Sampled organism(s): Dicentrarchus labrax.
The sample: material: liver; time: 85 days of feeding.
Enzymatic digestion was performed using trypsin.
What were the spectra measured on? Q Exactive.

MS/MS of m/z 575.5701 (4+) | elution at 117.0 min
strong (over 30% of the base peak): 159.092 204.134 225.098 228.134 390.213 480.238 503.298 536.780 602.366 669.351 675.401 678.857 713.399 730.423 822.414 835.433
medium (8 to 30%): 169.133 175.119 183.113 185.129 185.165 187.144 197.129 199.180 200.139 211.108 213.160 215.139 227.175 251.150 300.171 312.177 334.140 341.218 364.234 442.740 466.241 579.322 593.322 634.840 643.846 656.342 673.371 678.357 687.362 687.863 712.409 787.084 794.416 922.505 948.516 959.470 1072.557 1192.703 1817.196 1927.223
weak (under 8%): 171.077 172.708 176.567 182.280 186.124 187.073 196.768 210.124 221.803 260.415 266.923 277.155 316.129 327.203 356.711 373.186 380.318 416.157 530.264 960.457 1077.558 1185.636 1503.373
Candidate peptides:
1. HSLQENLHLITSPVQVIWGK [0.99]
Modified residues: none | Monoisotopic mass: 2298.2485 Da | Mass error: +1.2 ppm | Bonds covered: 13 of 19 | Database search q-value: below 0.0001 | Neutral mass: 2298.251 Da
Ion assignments: 159.092 [W immonium], 169.133 [internal PV-CO], 185.165 [internal VI-CO], 186.124 [y2-H2O], 187.144 [internal IT-CO], 197.129 [internal PV], 199.180 [internal LI-CO], 200.139 [internal NL-CO], 204.134 [y2], 213.160 [internal VI], 215.139 [internal IT], 225.098 [b2], 227.175 [internal LI], 228.134 [internal NL], 251.150 [internal LH], 300.171 [internal IW], 327.203 [internal VQV], 341.218 [internal QVI], 364.234 [internal LHL], 373.186 [y3-NH3], 390.213 [y3], 466.241 [b4], 480.238 [b8++], 503.298 [y4], 536.780 [b9++], 593.322 [b10++], 602.366 [y5], 634.840 [b11-H2O++], 643.846 [b11++], 678.357 [b12-H2O++], 678.857 [b12-H2O++ isotope], 687.362 [b12++], 687.863 [b12++ isotope], 713.399 [y6-NH3], 730.423 [y6], 794.416 [a7], 822.414 [b7], 959.470 [b8], 1072.557 [b9], 1185.636 [b10]